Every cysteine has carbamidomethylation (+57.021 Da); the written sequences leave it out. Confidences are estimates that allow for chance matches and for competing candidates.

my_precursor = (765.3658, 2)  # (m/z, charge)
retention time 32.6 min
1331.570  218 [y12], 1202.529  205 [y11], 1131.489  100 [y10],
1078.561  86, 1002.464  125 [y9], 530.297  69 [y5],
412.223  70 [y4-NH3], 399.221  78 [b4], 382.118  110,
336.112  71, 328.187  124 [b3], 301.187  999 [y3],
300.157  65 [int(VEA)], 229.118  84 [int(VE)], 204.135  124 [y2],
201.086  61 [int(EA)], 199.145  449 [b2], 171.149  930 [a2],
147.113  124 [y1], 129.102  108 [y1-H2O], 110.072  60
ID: VVEAEGDNWTQPGK [0.99]
Mods: none; Elemental formula: C66H100N18O24; Mass error: +0.8 ppm; Explained intensity: 92%; Bonds covered: 8 of 13; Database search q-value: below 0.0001; Measured neutral mass: 1528.717 Da; Order not shown by the fragments: G6-W9, T10-Q11

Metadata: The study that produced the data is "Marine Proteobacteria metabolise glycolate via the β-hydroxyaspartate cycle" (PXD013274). Material from Paracoccus denitrificans PD1222 was analysed. The sample: strain: PD1222; material: cells; time: mid-exponential phase; extract: SDS lysate, tryptic peptides (SP3). The protein sample was treated with trypsin for digestion. The mass spectrometer used for acquisition was Q Exactive.